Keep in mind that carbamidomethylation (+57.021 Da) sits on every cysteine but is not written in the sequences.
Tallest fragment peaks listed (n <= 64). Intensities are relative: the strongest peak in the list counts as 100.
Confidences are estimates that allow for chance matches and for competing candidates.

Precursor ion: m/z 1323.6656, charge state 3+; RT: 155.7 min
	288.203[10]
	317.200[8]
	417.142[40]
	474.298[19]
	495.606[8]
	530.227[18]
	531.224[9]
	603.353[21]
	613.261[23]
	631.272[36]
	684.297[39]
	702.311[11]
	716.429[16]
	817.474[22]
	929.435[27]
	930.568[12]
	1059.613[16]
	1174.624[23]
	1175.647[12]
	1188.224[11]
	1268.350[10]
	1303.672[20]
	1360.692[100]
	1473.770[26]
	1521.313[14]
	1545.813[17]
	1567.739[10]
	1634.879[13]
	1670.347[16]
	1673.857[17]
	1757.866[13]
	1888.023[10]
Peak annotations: y2+ (288.20); y4+ (474.30); y5+ (603.35); y6+ (716.43); y7+ (817.47); y8+ (930.57); y9+ (1059.61); y10+ (1174.62); y11+ (1303.67); y12+ (1360.69); y13+ (1473.77); y15+ (1673.86); b3+ (417.14); b4+ (530.23); b5+ (631.27); b6+ (702.31); b8+ (929.44); b5-H2O+ (613.26); b6-H2O+ (684.30); b28-H2O++ (1567.74)
Best candidate: [+42.0106]-MQDLTAQVTSELLHFPEVTIEALGEDEITLESVLR
Confidence: 0.99
Theoretical neutral mass: 3967.9976 Da; Mass error: -5.7 ppm; Bonds covered: 17 of 34; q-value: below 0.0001; Order not fixed by the main ion series: M1-D3, Q7-V8, T9-I20, E21-A22, S32-V33, L34-R35

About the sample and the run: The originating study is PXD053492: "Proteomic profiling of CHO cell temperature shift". Sampled organism(s): Cricetulus griseus. The sample: strain: CHO-K1 (monoclonal antibody producing); material: cells; medium: SFM-II; treatment: 37 °C (no shift). The digest was prepared with trypsin. The spectra come from Orbitrap Eclipse, and fragmentation was by HCD.